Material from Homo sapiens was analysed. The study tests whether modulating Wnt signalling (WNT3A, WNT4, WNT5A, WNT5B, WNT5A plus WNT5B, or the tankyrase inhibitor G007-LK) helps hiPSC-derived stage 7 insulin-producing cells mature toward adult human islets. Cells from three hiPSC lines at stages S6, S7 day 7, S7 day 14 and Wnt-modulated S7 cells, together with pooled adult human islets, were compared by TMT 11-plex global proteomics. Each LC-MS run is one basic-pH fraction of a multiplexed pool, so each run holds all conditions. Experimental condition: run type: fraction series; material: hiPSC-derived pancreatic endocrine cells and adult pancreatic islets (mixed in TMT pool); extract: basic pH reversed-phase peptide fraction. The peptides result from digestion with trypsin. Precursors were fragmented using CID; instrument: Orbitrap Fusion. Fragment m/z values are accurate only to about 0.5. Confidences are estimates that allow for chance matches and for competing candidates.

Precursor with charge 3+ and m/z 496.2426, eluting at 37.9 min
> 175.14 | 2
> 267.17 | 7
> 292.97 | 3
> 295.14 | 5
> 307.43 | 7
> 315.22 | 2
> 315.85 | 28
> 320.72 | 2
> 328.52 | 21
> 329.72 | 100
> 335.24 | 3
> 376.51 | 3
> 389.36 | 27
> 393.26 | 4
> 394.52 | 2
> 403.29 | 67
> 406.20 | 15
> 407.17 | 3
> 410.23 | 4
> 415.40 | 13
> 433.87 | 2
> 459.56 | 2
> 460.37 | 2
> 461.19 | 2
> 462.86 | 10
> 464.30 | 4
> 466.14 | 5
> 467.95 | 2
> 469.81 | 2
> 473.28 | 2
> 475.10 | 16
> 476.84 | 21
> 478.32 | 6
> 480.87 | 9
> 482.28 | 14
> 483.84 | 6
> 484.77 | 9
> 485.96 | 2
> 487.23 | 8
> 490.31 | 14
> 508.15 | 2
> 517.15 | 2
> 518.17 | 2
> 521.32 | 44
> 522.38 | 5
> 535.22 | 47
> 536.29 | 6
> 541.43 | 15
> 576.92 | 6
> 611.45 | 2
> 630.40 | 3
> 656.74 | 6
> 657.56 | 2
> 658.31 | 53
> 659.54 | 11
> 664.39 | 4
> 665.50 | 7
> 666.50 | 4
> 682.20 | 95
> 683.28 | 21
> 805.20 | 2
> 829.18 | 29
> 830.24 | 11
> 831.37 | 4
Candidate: (+229.16)-YQHFFEAC(+57.02)R (0.99)
Modifications: a TMT 6/10/11-plex tag on the N-terminus and carbamidomethylation on C8; Mass error: +2.3 ppm; Explained intensity: 65%; Bonds covered: 8 of 8; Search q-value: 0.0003; Species: Homo sapiens; Order taken from the database: none
Peak labels: 329.72 -> b_3^2; 682.20 -> y_5; 403.29 -> b_4^2; 658.31 -> b_3; 535.22 -> y_4; 521.32 -> b_2; 683.28 -> y_5 isotope; 476.84 -> b_5^2; 541.43 -> b_6^2; 406.20 -> y_3; 490.31 -> parent-H2O^3; 415.40 -> y_6^2; 536.29 -> y_4 isotope; 656.74 -> b_8^2; 483.84 -> y_7^2; 576.92 -> b_7^2; 522.38 -> b_2 isotope; 393.26 -> b_1; 630.40 -> a_3; 407.17 -> y_3 isotope; 335.24 -> y_2; 175.14 -> y_1